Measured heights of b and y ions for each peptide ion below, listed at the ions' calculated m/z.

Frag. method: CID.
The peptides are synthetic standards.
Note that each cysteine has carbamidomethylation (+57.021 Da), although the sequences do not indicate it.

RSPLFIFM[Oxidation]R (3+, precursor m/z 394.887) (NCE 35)
(171.100 | 80) <b3^2>
(175.119 | 130) <y1>
(227.642 | 247) <b4^2>
(235.115 | 1846) <y3^2>
(244.140 | 252) <b2>
(291.657 | 5845) <y4^2>
(301.176 | 2384) <b5^2>
(322.154 | 1002) <y2>
(341.193 | 93) <b3>
(357.719 | 7500) <b6^2>
(365.191 | 2223) <y5^2>
(421.733 | 11) <y6^2>
(431.253 | 876) <b7^2>
(454.277 | 4634) <b4>
(469.223 | 10000) <y3>
(470.260 | 2379) <y7^2>
(504.770 | 282) <b8^2>
(513.776 | 24) <y8^2>
(582.307 | 3435) <y4>
(601.346 | 8193) <b5>
(714.430 | 961) <b6>
(729.375 | 599) <y5>
(842.459 | 2) <y6>
(861.498 | 8) <b7>

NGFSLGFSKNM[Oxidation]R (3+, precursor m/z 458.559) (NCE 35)
(172.072 | 380) <b2>
(175.119 | 346) <y1>
(218.602 | 35) <y3^2>
(282.650 | 127) <y4^2>
(319.140 | 2181) <b3>
(322.154 | 178) <y2>
(326.166 | 325) <y5^2>
(399.700 | 773) <y6^2>
(406.172 | 397) <b4>
(428.211 | 5947) <y7^2>
(436.197 | 2305) <y3>
(469.740 | 135) <b9^2>
(484.753 | 3335) <y8^2>
(519.256 | 144) <b5>
(526.762 | 151) <b10^2>
(528.269 | 10000) <y9^2>
(564.292 | 440) <y4>
(576.278 | 149) <b6>
(601.803 | 5811) <y10^2>
(630.314 | 3145) <y11^2>
(651.324 | 82) <y5>
(723.346 | 42) <b7>
(810.378 | 29) <b8>

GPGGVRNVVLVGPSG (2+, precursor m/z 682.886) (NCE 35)
(212.103 | 5) <b3>
(260.124 | 955) <y3>
(269.124 | 19) <b4>
(317.146 | 3032) <y4>
(368.193 | 79) <b5>
(369.206 | 65) <b8^2>
(416.214 | 1152) <y5>
(418.741 | 98) <b9^2>
(475.283 | 323) <b10^2>
(499.293 | 365) <y10^2>
(524.817 | 649) <b11^2>
(529.298 | 1593) <y6>
(553.327 | 428) <b12^2>
(577.338 | 120) <y12^2>
(601.854 | 320) <b13^2>
(628.366 | 513) <y7>
(638.337 | 481) <b7>
(654.375 | 587) <y14^2>
(727.435 | 61) <y8>
(737.405 | 467) <b8>
(836.474 | 2040) <b9>
(841.478 | 94) <y9>
(949.558 | 2847) <b10>
(997.579 | 132) <y10>
(1048.626 | 10000) <b11>
(1096.647 | 10) <y11>
(1105.648 | 1989) <b12>
(1153.669 | 14) <y12>
(1202.700 | 10) <b13>
(1210.690 | 21) <y13>

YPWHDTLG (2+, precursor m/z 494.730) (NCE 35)
(189.123 | 616) <y2>
(261.123 | 345) <b2>
(290.171 | 208) <y3>
(350.148 | 418) <b5^2>
(400.672 | 1005) <b6^2>
(405.198 | 817) <y4>
(413.198 | 1990) <y7^2>
(447.203 | 414) <b3>
(457.214 | 10000) <b7^2>
(542.257 | 248) <y5>
(584.262 | 681) <b4>
(699.289 | 536) <b5>
(728.336 | 1138) <y6>
(800.336 | 2112) <b6>
(825.389 | 715) <y7>
(913.420 | 289) <b7>

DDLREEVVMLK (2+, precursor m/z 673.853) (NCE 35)
(231.061 | 13) <b2>
(260.197 | 238) <y2>
(295.191 | 5) <y5^2>
(315.148 | 2) <b5^2>
(344.145 | 8) <b3>
(359.712 | 5) <y6^2>
(379.669 | 8) <b6^2>
(391.237 | 301) <y3>
(424.233 | 6) <y7^2>
(429.204 | 79) <b7^2>
(478.738 | 121) <b8^2>
(490.306 | 156) <y4>
(500.246 | 46) <b4>
(502.284 | 42) <y8^2>
(544.258 | 90) <b9^2>
(558.826 | 10000) <y9^2>
(589.374 | 181) <y5>
(600.800 | 34) <b10^2>
(616.339 | 1216) <y10^2>
(629.289 | 60) <b5>
(718.417 | 59) <y6>
(758.332 | 193) <b6>
(847.459 | 99) <y7>
(857.400 | 635) <b7>
(956.468 | 825) <b8>
(1003.560 | 13) <y8>
(1087.509 | 1014) <b9>
(1116.645 | 5) <y9>
(1200.593 | 696) <b10>

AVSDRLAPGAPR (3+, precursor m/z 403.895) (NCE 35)
(136.589 | 43) <y2^2>
(171.113 | 1019) <b2>
(172.108 | 82) <y3^2>
(175.119 | 64) <y1>
(249.145 | 10000) <y5^2>
(258.145 | 55) <b3>
(265.140 | 23) <b5^2>
(272.172 | 137) <y2>
(284.664 | 330) <y6^2>
(321.682 | 168) <b6^2>
(341.206 | 44) <y7^2>
(343.209 | 1888) <y3>
(357.201 | 6958) <b7^2>
(373.172 | 202) <b4>
(400.230 | 199) <y4>
(419.256 | 37) <y8^2>
(434.238 | 74) <b9^2>
(469.756 | 82) <b10^2>
(476.770 | 404) <y9^2>
(497.283 | 5176) <y5>
(518.283 | 26) <b11^2>
(520.286 | 6616) <y10^2>
(529.273 | 38) <b5>
(568.320 | 65) <y6>
(569.820 | 93) <y11^2>
(642.357 | 257) <b6>
(681.404 | 2) <y7>
(713.394 | 3035) <b7>
(867.468 | 4) <b9>

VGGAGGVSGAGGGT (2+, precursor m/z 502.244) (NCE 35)
(157.097 | 317) <b2>
(177.087 | 496) <y2>
(214.119 | 615) <b3>
(234.108 | 269) <y3>
(285.156 | 2157) <b4>
(291.130 | 3586) <y4>
(342.177 | 1613) <b5>
(362.167 | 1331) <y5>
(399.199 | 2478) <b6>
(419.188 | 7382) <y6>
(498.267 | 192) <b7>
(506.221 | 249) <y7>
(585.299 | 7058) <b8>
(605.289 | 1772) <y8>
(642.321 | 1895) <b9>
(662.310 | 2079) <y9>
(713.358 | 10000) <b10>
(719.332 | 2862) <y10>
(770.379 | 2862) <b11>
(790.369 | 365) <y11>
(827.401 | 2302) <b12>
(847.390 | 214) <y12>
(884.422 | 4176) <b13>
(904.412 | 29) <y13>